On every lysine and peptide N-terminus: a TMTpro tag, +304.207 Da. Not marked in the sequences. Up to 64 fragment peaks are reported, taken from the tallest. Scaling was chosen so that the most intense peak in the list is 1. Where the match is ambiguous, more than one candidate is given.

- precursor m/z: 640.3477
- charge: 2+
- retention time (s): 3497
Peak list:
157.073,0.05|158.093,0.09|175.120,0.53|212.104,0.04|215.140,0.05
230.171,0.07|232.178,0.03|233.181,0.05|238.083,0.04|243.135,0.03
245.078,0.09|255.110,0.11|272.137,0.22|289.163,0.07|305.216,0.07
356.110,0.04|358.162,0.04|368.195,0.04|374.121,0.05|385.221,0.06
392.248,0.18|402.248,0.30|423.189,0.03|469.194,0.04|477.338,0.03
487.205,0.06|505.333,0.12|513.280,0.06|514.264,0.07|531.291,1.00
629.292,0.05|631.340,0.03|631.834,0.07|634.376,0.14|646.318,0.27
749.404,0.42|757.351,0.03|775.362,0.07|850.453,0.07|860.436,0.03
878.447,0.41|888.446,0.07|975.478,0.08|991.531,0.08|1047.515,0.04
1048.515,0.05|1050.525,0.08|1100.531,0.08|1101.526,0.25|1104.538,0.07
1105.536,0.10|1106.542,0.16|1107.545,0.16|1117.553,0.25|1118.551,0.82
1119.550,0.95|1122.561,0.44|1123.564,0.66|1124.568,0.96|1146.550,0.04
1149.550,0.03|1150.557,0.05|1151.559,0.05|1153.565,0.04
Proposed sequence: SIEDELNR
Confidence: more likely than not
Competing matches: SLEDEINR - less likely
Neutral mass: 1278.681 Da
Assignments, assuming the first: 175.12 [y1 +R]; 289.16 [y2 +N]; 402.25 [y3 +L]; 531.29 [y4 +E]; 646.32 [y5 +D]; 775.36 [y6 +E]; 888.45 [y7 +I]; 392.25 [b1 +S]; 505.33 [b2 +I]; 634.38 [b3 +E]; 749.40 [b4 +D]; 878.45 [b5 +E]; 991.53 [b6 +L]; 158.09 [y1-NH3]; 272.14 [y2-NH3]; 385.22 [y3-NH3]; 513.28 [y4-H2O]; 514.26 [y4-NH3]; 629.29 [y5-NH3]; 757.35 [y6-H2O]; 860.44 [b5-H2O]; 477.34 [a2]; 850.45 [a5]; 631.34 [precursor-H2O++]; 631.83 [precursor-NH3++]; 215.14 [int. IE-CO]; 243.14 [int. IE]; 245.08 [int. ED]; 356.11 [int. EDE-H2O]; 358.16 [int. IED]; 374.12 [int. EDE]; 487.21 [int. IEDE]; 305.22 [cleaved tag]

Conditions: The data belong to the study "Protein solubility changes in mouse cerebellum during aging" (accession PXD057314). Taxon: Mus musculus. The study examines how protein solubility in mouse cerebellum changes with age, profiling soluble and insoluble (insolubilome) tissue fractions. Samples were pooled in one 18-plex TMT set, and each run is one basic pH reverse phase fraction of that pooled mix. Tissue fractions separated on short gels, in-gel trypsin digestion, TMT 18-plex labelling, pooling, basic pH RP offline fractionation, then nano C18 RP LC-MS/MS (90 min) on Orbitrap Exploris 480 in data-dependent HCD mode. The digest was prepared with trypsin. Spectra were recorded on Orbitrap Exploris 480 using HCD fragmentation.